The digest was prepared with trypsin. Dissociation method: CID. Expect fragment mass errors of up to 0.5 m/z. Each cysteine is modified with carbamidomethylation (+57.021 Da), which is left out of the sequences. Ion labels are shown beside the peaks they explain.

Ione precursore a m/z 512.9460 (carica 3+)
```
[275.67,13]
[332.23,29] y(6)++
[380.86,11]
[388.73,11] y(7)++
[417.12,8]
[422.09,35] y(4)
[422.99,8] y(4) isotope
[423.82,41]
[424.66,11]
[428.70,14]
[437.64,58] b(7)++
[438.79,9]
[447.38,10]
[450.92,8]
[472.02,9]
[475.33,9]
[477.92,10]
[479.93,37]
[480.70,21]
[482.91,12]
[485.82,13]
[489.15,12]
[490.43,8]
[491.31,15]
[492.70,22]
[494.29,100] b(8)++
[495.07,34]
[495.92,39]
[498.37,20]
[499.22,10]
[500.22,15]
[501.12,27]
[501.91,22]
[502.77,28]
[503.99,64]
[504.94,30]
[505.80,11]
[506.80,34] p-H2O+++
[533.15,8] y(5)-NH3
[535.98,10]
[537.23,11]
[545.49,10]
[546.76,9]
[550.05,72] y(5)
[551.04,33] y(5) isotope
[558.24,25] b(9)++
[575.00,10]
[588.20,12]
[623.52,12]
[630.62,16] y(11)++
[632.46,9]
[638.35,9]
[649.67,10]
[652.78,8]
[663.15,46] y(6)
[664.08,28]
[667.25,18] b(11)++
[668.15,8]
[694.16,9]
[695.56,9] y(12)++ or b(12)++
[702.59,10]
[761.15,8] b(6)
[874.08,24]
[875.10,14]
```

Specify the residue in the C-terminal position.
It is lysine (K).

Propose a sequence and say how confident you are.
FEHLSFLIQFAGK [99%]